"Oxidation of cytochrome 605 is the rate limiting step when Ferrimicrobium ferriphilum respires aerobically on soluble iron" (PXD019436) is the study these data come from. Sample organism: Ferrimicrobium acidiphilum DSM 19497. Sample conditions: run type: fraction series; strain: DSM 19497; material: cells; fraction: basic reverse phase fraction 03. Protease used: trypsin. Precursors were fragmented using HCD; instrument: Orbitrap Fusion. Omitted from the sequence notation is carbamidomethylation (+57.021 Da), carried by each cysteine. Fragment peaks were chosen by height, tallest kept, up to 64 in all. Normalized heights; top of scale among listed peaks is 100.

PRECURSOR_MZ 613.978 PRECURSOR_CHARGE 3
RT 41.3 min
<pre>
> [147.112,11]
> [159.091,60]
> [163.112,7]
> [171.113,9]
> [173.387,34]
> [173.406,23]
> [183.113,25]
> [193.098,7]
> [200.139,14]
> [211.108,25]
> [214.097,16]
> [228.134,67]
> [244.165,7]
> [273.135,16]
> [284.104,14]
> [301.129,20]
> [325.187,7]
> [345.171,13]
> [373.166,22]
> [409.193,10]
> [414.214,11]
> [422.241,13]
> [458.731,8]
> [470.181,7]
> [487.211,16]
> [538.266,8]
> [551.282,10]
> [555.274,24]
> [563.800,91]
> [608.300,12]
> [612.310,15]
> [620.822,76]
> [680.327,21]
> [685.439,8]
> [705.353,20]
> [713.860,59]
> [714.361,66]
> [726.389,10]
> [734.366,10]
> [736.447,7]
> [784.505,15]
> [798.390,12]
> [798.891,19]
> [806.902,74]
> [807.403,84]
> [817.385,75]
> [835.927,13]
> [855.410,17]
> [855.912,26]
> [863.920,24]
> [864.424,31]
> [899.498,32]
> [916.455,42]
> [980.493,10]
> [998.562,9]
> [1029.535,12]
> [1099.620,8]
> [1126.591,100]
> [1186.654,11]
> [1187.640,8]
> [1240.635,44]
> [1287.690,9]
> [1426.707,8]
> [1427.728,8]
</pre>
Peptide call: LNWWNPLVHEEFQK
Posterior probability: 99%
PTMs: none; Formula: C88H122N22O22; Calculated mass: 1838.9104 Da; Bonds covered: 12 of 13; Taxon: Ferrimicrobium acidiphilum; Observed mass: 1838.912 Da; Order taken from the database: F12-Q13
Explained peaks:
147.11 y1+
422.24 y3+
551.28 y4+
680.33 y5+
817.39 y6+
409.19 y6++
916.46 y7+
458.73 y7++
1029.54 y8+
1126.59 y9+
563.80 y9++
1240.64 y10+
620.82 y10++
1426.71 y11+
713.86 y11++
806.90 y12++
538.27 y12+++
863.92 y13++
228.13 b2+
414.21 b3+
612.31 y10-NH3++
705.35 y11-NH3++
798.39 y12-NH3++
855.41 y13-NH3++
211.11 b2-NH3+
200.14 a2+
608.30 p-NH3+++
273.14 int NW-CO
301.13 int NW
325.19 int NPL
345.17 int WW-CO
373.17 int WW
487.21 int NWW
159.09 imm(W)
714.36 y11++ isotope
798.89 y12-NH3++ isotope
807.40 y12++ isotope
855.91 y13-NH3++ isotope
864.42 y13++ isotope